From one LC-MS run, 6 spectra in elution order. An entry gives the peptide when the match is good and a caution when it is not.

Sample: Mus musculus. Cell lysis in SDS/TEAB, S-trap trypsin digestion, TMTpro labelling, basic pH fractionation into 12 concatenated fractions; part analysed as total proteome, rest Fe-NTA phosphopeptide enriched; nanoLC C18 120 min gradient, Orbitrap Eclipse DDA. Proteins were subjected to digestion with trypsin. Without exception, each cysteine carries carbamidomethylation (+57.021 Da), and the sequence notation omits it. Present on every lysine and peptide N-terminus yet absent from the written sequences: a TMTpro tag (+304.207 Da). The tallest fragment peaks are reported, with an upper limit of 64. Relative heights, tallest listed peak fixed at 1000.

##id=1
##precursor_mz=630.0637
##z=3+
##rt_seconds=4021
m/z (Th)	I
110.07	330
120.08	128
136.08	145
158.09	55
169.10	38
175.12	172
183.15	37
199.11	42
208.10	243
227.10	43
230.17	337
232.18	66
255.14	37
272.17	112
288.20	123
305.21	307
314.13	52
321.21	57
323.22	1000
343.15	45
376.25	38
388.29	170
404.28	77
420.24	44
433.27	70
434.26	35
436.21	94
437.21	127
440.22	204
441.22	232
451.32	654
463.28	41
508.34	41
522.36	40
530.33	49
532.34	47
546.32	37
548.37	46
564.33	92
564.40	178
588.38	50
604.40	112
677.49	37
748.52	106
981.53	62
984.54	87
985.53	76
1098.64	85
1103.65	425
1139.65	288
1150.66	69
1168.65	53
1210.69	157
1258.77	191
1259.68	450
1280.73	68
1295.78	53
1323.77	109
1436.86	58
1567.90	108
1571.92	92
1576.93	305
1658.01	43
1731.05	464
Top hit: KGTEDALLK isolated at M+1 (very strong, 99%)
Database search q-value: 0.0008
Peak assignments: 305.21 is cleaved tag, 451.32 is y1, 564.40 is y2, 677.49 is y3, 748.52 is y4, 1139.65 is b5, 1150.66 is y8, 1210.69 is b6, 1295.78 is a7, 1323.77 is b7, 1436.86 is b8

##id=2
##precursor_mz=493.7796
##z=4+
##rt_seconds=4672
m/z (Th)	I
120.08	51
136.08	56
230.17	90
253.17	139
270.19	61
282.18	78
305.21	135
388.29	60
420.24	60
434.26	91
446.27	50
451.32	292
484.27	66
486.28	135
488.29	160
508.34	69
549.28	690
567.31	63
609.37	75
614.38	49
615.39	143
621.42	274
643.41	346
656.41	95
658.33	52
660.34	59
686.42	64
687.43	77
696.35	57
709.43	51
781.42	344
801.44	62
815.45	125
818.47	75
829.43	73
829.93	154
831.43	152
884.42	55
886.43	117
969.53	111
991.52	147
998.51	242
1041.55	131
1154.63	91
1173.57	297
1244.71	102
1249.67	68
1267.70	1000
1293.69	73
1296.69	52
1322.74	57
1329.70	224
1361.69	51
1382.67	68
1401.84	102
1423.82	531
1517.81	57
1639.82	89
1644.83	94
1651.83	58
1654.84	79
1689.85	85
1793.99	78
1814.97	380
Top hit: EDLRLPEGDLGK and a sodium ion in place of a proton (+21.982 Da), position not fixed by the fragments (strong, 90%)
Peak assignments: 305.21 is cleaved tag, 434.26 is b1, 451.32 is y1, 508.34 is y2, 549.28 is b2, 621.42 is y3, 801.44 is b4-17, 815.45 is y5, 818.47 is b4, 1041.55 is y7, 1154.63 is y8, 1423.82 is y10

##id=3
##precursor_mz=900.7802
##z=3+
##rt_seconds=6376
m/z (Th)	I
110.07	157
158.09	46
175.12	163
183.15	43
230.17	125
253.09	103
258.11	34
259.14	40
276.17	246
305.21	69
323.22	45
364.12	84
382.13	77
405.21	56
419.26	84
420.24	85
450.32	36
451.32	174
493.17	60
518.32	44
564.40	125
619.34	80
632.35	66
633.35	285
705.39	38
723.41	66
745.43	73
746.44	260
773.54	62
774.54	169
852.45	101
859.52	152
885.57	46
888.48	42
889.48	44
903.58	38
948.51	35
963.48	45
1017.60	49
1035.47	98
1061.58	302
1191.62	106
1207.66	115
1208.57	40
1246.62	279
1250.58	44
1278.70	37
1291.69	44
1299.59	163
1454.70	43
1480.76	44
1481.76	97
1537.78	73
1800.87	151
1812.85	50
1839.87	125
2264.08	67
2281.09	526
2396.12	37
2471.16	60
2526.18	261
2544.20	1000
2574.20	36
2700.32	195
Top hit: DAAGLESQLQDTQELLQEETR, carrying a sodium ion in place of a proton (+21.982 Da) at an undetermined site (weak, 40%)
Peak assignments: 158.09 is y1-17, 175.12 is y1, 259.14 is y2-17, 276.17 is y2, 305.21 is cleaved tag, 405.21 is y3, 420.24 is b1, 619.34 is b4, 888.48 is y7, 889.48 is y7 iso1, 1246.62 is y10, 1454.70 is b11, 1812.85 is b14, 1839.87 is y15, 2264.08 is y20-17, 2281.09 is y20, 2700.32 is precursor

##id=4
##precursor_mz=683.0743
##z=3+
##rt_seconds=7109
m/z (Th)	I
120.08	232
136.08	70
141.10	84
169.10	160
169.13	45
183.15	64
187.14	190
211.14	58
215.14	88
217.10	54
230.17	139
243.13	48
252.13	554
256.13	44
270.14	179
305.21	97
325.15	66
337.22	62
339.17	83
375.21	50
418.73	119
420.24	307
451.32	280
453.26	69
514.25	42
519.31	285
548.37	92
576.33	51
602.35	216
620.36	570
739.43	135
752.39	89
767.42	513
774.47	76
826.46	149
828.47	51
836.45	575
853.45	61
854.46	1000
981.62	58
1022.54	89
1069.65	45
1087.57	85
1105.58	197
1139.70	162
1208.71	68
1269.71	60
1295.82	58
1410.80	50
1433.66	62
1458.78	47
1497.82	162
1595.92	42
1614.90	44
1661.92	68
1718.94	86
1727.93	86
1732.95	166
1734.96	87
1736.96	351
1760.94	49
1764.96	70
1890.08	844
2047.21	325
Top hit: no peptide assigned

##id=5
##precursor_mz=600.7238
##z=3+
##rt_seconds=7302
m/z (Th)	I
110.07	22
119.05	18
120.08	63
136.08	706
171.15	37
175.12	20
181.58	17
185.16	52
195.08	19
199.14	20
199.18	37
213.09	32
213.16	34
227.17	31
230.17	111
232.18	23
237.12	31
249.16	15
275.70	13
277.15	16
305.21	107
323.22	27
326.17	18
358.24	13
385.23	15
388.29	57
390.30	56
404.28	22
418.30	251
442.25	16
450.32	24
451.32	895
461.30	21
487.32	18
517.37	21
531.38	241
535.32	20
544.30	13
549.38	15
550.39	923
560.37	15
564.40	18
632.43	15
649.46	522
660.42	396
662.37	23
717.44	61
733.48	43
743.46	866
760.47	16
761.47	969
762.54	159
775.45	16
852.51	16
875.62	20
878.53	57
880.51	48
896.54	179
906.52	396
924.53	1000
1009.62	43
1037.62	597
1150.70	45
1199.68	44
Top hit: LLETYLIVVK isolated at M+1 (very strong, 99%)
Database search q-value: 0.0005
Peak assignments: 136.08 is imm. Y, 171.15 is VV-28 internal, 185.16 is IV-28 internal, 199.14 is VV internal, 199.18 is LI-28 internal, 213.16 is IV internal, 227.17 is LI internal, 249.16 is YL-28 internal, 275.70 is y2^2+, 277.15 is YL internal, 305.21 is cleaved tag, 390.30 is a1, 418.30 is b1, 451.32 is y1, 531.38 is b2, 550.39 is y2, 632.43 is a3, 649.46 is y3, 660.42 is b3, 733.48 is a4, 743.46 is b4-18, 761.47 is b4, 762.54 is y4, 875.62 is y5, 896.54 is a5, 906.52 is b5-18, 924.53 is b5, 1009.62 is a6, 1037.62 is b6, 1150.70 is b7

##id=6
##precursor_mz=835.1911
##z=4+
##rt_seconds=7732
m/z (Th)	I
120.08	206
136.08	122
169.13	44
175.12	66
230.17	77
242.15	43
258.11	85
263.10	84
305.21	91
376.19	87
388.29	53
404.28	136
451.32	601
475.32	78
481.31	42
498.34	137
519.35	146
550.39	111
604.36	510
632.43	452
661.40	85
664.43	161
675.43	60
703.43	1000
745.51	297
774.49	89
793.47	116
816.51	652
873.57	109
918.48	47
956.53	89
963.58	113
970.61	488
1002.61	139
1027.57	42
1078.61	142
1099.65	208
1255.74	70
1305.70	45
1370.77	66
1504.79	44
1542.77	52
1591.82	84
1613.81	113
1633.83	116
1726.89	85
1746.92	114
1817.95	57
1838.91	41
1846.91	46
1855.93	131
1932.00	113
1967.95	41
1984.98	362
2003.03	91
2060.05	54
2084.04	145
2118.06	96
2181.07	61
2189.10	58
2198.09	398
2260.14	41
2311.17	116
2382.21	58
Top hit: VAEVLFDAADANAIEEVNLAYENVK with a sodium ion in place of a proton (+21.982 Da) (unlocalised) (strong, 90%)
Peak assignments: 120.08 is imm. F, 136.08 is imm. Y, 258.11 is DAA internal, 263.10 is FD internal, 305.21 is cleaved tag, 376.19 is LFD internal, 404.28 is b1, 451.32 is y1, 475.32 is b2, 550.39 is y2, 604.36 is b3, 664.43 is y3, 675.43 is a4, 703.43 is b4, 793.47 is y4, 816.51 is b5, 956.53 is y5, 963.58 is b6, 1027.57 is y6, 1078.61 is b7, 1591.82 is b13, 1633.83 is y11, 1746.92 is y12, 1817.95 is y13, 1838.91 is b15-17, 1855.93 is b15, 1932.00 is y14, 1967.95 is b16-17, 1984.98 is b16, 2003.03 is y15, 2084.04 is b17, 2118.06 is y16, 2181.07 is b18-17, 2189.10 is y17, 2198.09 is b18, 2260.14 is y18, 2311.17 is b19, 2382.21 is b20